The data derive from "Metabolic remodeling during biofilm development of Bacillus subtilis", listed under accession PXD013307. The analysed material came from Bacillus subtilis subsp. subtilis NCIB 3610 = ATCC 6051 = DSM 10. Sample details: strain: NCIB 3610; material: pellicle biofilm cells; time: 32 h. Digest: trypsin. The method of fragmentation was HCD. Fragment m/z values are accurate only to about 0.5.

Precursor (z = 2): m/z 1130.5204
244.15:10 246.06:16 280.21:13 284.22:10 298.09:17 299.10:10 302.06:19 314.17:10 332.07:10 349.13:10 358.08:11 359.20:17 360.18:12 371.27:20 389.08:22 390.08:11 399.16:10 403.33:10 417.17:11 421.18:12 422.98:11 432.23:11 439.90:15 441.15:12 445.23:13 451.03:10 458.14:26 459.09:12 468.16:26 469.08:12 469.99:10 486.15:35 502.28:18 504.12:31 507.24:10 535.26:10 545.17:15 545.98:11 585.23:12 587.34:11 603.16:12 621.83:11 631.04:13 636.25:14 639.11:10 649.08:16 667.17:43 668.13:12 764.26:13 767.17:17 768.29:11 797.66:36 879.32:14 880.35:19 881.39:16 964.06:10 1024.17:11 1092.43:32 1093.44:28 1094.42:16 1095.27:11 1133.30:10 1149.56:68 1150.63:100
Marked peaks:
y2: 246.06
y3: 359.20
y5: 636.25
y7: 880.35
y9: 1092.43
y10: 1149.56
y14(2+): 797.66
b3: 302.06
b4: 389.08
b5: 504.12
b6: 667.17
b7: 764.26
b5-H2O: 486.15
a6: 639.11
b6-H2O or y11(2+): 649.08
b6 M+1: 668.13
Possible sequences:
- N(+0.98)GESDYPVTFGPDIMNYLAR | 0.98
Chemical formula: C100H146N24O34S; Monoisotopic mass: 2259.0154 Da; Explained intensity: 36%; Bonds covered: 11 of 19; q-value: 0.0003; Order taken from the database: N1-E3, V8-F10, P12-D13, I14-M15, N16-Y17, A19-R20